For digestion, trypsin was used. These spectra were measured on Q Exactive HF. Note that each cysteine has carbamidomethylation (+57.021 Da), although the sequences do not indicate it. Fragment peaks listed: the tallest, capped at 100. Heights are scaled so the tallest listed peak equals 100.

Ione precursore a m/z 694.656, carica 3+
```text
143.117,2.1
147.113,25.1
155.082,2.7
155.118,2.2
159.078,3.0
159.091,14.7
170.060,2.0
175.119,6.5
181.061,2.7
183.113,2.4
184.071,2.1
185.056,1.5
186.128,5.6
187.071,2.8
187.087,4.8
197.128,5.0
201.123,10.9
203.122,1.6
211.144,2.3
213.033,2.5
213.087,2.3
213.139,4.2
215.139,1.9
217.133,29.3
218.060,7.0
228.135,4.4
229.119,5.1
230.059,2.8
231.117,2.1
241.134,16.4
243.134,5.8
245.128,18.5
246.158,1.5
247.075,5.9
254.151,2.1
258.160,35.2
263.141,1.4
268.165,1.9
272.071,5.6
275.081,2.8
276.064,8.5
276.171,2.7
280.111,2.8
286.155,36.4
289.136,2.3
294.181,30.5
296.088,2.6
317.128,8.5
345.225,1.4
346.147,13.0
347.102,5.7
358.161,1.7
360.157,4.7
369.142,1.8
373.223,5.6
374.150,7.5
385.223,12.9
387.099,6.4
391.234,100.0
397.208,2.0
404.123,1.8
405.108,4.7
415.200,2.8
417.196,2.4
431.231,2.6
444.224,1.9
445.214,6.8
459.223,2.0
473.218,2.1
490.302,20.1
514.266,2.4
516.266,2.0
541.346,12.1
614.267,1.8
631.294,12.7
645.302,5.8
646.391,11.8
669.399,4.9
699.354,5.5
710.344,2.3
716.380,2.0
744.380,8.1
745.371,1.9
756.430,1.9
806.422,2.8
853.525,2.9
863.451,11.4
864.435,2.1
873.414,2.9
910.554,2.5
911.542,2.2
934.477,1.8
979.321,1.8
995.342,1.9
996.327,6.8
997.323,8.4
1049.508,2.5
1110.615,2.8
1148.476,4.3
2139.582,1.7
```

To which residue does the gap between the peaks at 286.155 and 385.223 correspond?
Here the gap is 99.068, a match for valine (V) with its residue mass of 99.068.

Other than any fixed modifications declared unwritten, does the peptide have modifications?
Nope.

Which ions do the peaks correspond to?
y1	147.11
y2	294.18
y3	391.23
y4	490.30
y6	646.39
y7	806.42
y8	863.45
y9	934.48
y10	1049.51
b2	286.16
b3	385.22
b4	516.27
b5	631.29
b6	744.38
b7	873.41
b9	1148.48
y2-H2O	276.17
y3-H2O	373.22
a2	258.16
a6	716.38
int DA-CO	159.08
int DA	187.07
int VP	197.13
int DI-CO	201.12
int VM-CO	203.12
int IE-CO	215.14
int PF-CO	217.13
int GC	218.06
int DI	229.12
int VM	231.12
int IE	243.13
int PF	245.13
int MD	247.08
int GCG	275.08
int CD	276.06
int CGV	317.13
int CDA	347.10
int DIE	358.16
int MDI	360.16
int GCGV	374.15
int ECD-H2O	387.10
int CDAG	404.12
int ECD	405.11
int VVMD	445.21
imm(W)	159.09

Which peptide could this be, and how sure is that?
WVVMDIECDAGCGVVPFK [confident]

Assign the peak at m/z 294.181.
Assignment for m/z 294.181: y2, i.e. the last 2 residues (FK), charge 1+.

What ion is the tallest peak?
m/z 391.234 is labelled y3, which refers to the last 3 residues (PFK), charge 1+.

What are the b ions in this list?
b2, b3, b4, b5, b6, b7 and b9.